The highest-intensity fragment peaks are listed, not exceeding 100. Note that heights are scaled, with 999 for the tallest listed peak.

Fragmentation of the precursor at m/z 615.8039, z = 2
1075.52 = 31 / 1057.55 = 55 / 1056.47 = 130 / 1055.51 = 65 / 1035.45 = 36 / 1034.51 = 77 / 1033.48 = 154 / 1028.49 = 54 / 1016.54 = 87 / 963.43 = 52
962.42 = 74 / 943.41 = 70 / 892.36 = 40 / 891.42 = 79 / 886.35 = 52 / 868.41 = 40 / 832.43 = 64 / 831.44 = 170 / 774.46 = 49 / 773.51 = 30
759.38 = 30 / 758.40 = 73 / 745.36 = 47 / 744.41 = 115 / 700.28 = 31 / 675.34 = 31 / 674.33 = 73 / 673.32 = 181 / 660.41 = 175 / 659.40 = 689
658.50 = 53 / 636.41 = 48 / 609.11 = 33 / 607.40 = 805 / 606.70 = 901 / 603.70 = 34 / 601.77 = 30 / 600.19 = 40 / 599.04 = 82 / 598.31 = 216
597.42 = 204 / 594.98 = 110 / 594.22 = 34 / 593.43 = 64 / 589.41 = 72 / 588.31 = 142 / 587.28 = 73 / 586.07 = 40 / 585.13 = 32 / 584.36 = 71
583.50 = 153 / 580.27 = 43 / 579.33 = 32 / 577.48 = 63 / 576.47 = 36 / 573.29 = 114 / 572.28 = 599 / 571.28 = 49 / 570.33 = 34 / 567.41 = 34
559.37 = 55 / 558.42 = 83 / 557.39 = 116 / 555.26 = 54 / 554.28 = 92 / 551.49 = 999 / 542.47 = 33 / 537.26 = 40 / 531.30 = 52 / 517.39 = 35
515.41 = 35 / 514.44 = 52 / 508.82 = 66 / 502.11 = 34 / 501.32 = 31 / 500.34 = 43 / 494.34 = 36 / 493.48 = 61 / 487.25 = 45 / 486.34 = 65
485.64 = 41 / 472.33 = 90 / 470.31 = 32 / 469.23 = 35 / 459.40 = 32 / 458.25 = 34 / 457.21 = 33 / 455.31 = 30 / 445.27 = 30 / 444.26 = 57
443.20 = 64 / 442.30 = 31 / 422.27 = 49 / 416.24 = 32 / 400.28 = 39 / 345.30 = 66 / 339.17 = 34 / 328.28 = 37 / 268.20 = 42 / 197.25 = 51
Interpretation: EGGRGDAGWGLR (confidence 0.99)
Chemical formula: C51H79N19O17
Monoisotopic mass: 1229.5901 Da
Precursor mass error: +2.5 ppm
Explained intensity: 48%
Backbone bonds with an ion: 9 of 11
Neutral mass: 1229.593 Da
Peptide ends: one end was not made by the enzyme
Identified fragments: 345.30 = y3, 400.28 = b4, 457.21 = b5, 472.33 = b10++, 531.30 = y4, 551.49 = y11++, 554.28 = b6-H2O, 570.33 = y5-H2O, 571.28 = y5-NH3, 572.28 = b6, 573.29 = b6 iso1, 588.31 = y5, 589.41 = y5 iso1, 606.70 = parent-H2O++, 659.40 = y6, 660.41 = y6 iso1, 700.28 = b8, 774.46 = y7, 831.44 = y8, 832.43 = y8 iso1, 868.41 = b9-H2O, 886.35 = b9, 943.41 = b10, 1056.47 = b11, 1057.55 = b11 iso1

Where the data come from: Recorded for this sample: run type: standard; material: synthetic tryptic peptide pool. Instrument used: Orbitrap Fusion ETD. Fragmentation used: CID. MS2 resolution: low (0.5 m/z tolerance). Source: synthetic peptides.